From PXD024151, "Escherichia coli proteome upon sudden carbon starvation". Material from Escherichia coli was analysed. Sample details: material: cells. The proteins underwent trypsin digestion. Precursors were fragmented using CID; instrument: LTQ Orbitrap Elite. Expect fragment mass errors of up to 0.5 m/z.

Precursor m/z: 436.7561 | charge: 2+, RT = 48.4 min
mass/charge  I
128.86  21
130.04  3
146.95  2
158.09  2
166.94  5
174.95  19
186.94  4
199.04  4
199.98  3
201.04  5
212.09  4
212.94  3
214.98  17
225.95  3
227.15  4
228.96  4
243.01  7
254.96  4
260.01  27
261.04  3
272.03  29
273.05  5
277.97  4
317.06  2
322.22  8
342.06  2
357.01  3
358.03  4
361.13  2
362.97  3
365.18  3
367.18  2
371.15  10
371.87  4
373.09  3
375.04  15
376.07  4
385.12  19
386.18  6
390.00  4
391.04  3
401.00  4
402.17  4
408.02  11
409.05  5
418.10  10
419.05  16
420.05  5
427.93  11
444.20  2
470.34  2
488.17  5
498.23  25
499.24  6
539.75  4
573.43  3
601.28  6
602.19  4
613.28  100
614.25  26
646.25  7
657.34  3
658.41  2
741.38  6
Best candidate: MKDLIPR
Confidence: near certain, 99%
Calculated mass: 871.4950 Da
Mass error: +3.1 ppm
Intensity explained: 61%
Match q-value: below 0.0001
From protein: Elongation factor 4 (lepA, P60787)
Protein positions: 515-521
Organism: Escherichia coli
Observed mass: 871.498 Da
Order not fixed by the main ion series: none
Fragment matches: y1 = 174.95, y2 = 272.03, y3 = 385.12, y4 = 498.23, y5 = 613.28, y6 = 741.38, y6^2+ = 371.15, b2 = 260.01, b3 = 375.04, b4 = 488.17, b5 = 601.28, y3-H2O = 367.18, b2-NH3 = 243.01, b3-H2O = 357.01, b3-NH3 = 358.03, parent-H2O^2+ = 427.93, b3 isotope = 376.07, y3 isotope = 386.18, y4 isotope = 499.24, y5 isotope = 614.25